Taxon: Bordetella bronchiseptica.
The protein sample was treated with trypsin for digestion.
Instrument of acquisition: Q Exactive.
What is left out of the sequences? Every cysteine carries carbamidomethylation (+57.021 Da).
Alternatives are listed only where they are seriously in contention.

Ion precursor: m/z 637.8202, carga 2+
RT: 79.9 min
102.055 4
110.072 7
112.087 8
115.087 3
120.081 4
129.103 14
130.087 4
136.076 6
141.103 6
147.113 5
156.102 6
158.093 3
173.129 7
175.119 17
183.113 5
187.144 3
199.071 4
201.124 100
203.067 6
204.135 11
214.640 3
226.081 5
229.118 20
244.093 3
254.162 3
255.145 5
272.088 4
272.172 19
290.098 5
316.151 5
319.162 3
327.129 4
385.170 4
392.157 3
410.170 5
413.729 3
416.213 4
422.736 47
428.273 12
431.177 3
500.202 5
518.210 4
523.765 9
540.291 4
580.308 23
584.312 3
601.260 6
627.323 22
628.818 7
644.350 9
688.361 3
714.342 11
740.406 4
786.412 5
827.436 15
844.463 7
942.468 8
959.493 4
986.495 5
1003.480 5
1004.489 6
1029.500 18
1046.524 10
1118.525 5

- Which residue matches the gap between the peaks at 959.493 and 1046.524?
  Gap of 87.031 observed, consistent with residue mass 87.032 for serine (S).

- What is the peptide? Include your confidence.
  DISDSLSERPR
Certainty: high, 99%

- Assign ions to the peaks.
  imm. E 102.055 | imm. R-17 112.087 | y1-17 158.093 | y1 175.119 | a2 201.124 | int. SD 203.067 | b2 229.118 | y2-18 254.162 | y2-17 255.145 | int. SDS-18 272.088 | y2 272.172 | int. SDS 290.098 | b3 316.151 | y7-18^2+ 413.729 | y7^2+ 422.736 | y3 428.273 | b4 431.177 | b5-18 500.202 | b5 518.210 | y9^2+ 523.765 | y4-17 540.291 | y10^2+ 580.308 | y5-17 627.323 | parent-18^2+ 628.818 | y5 644.350 | y6-17 740.406 | y7-17 827.436 | y7 844.463 | y8-17 942.468 | y8 959.493 | y9-17 1029.500 | y9 1046.524

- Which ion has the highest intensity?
  The peak at m/z 201.124 is the ion a2, which here means the first 2 residues (DI), charge 1+, minus CO.

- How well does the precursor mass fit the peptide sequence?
  Error -0.3 ppm vs. calculated m/z 637.8204.

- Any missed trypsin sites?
  No, none.